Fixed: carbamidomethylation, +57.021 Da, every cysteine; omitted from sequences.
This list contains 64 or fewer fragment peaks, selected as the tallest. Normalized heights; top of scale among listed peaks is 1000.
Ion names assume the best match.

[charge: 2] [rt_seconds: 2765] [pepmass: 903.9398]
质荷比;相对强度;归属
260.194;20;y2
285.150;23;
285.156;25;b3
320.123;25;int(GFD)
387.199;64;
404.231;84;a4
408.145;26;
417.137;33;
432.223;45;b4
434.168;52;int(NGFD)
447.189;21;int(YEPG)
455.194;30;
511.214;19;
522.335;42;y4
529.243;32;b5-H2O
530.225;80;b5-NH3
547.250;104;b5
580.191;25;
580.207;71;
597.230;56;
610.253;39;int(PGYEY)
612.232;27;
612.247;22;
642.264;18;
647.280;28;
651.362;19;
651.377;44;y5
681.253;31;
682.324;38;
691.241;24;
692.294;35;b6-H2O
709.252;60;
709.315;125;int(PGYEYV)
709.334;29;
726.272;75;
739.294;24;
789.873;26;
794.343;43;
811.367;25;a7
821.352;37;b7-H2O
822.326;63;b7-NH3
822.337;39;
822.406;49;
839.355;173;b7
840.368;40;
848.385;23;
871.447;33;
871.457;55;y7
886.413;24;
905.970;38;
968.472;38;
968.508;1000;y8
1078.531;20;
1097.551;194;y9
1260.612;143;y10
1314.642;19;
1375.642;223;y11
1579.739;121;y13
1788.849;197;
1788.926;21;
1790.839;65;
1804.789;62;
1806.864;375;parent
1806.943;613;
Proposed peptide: INGFDYEPGYEYVIK
Confidence in the match: 0.99
Mods: none; Monoisotopic mass: 1805.8512 Da; Error: +7.6 ppm; Matched intensity: 60%; Protein: DUF4377 domain-containing protein (D1632_14285, A0A3M7L7L4); Species: Chryseobacterium nematophagum; Precursor neutral mass: 1805.865 Da; Termini: one end was not made by the enzyme; Order taken from the database: I1-N2, G9-Y10, Y12-V13, I14-K15

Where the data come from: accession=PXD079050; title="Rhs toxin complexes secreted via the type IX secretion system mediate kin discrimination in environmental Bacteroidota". The sample material stems from Chryseobacterium nematophagum. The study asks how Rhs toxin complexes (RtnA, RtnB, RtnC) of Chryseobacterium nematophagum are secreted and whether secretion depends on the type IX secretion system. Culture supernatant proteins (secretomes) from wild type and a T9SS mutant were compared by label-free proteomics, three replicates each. Sample details: material: culture supernatant (secreted proteins); genotype: wild type; time: overnight culture; extract: TCA precipitation. Digestion protease: trypsin. Measured on timsTOF HT.